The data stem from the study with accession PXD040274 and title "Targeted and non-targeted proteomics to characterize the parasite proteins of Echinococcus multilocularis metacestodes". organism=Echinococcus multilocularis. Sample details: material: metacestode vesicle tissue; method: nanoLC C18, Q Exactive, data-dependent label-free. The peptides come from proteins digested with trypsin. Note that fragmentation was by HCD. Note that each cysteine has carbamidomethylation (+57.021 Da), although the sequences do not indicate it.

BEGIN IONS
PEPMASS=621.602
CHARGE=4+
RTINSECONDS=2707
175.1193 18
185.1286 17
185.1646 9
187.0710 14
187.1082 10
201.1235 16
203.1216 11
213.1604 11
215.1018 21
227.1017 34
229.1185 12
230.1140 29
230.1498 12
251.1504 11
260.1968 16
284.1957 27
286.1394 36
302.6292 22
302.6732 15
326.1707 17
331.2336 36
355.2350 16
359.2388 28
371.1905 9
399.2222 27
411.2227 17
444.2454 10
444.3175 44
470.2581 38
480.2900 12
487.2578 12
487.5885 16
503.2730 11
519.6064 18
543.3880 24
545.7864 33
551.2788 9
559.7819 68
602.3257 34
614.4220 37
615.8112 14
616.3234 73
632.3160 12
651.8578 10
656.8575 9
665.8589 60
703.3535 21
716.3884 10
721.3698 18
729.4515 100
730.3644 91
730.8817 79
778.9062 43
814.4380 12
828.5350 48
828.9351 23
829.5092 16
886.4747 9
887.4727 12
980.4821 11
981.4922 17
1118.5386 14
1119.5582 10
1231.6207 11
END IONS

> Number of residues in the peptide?
It contains 23 residues.

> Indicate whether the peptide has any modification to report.
No modification to report.

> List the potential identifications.
TKLHSDLADHLVEPVVDAVLAIK, very high

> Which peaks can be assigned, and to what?
729.45  y7
616.32  b11^2
559.78  b10^2
665.86  b12^2
444.32  y4
778.91  b14^2
614.42  y6
331.23  y3
286.14  internal VDA
227.10  internal EP
284.20  internal AVL
399.22  internal DAVL
543.39  y5
215.10  internal VD
519.61  b14^3
721.37  b13-H2O^2
981.49  b9
185.13  internal LA
411.22  b11^3
326.17  internal VEP
201.12  internal DL-CO
260.20  y2
355.24  internal AVLA
487.59  b13^3+i
187.07  internal AD
480.29  b4
230.15  b2
229.12  internal DL
487.26  b13^3
251.15  internal LH
213.16  internal LV
444.25  b12^3
187.11  internal VD-CO
656.86  b12-H2O^2
185.16  internal LV-CO